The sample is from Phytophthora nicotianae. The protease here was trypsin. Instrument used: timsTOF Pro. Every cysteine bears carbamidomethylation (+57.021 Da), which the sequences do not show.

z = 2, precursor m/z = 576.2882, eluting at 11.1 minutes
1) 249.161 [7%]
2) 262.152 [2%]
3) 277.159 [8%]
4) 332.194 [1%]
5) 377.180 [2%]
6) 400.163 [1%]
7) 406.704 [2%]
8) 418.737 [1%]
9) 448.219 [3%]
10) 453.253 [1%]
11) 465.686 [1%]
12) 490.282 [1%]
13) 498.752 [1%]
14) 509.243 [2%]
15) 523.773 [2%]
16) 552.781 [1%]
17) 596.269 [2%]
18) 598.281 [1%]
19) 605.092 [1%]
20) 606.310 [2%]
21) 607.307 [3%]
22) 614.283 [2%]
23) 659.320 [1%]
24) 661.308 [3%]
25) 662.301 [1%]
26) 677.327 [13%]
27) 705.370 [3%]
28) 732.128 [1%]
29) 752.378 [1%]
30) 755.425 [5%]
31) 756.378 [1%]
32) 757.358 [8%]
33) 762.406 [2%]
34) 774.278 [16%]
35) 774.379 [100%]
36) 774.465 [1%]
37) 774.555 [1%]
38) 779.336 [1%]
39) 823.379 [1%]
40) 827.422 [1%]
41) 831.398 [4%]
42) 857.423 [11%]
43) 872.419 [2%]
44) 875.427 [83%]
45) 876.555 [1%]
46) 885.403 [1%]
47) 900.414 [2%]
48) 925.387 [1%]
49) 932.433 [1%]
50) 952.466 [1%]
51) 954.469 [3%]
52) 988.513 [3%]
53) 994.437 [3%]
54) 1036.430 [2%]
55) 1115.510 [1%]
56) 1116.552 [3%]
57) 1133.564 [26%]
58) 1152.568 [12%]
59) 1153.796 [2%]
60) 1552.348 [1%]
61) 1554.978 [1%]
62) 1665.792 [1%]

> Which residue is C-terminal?
R (arginine).

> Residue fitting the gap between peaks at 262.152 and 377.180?
The separation is 115.028, consistent with aspartate (D) at residue mass 115.027.

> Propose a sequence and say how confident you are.
YLTPTQADSR (prob. 99%)

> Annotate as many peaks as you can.
249.161 (a2), 262.152 (y2), 277.159 (b2), 377.180 (y3), 448.219 (y4), 659.320 (y6-H2O), 677.327 (y6), 757.358 (y7-NH3), 774.379 (y7), 857.423 (y8-H2O), 872.419 (b8-H2O), 875.427 (y8), 988.513 (y9)

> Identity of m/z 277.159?
m/z 277.159, ion b2, the first 2 residues (YL), charge 1+.

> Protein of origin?
Mannitol 2-dehydrogenase (AM587_10015047, A0A0W8C9Y2), residues 374 to 383; number of other genes with the same peptide: 5.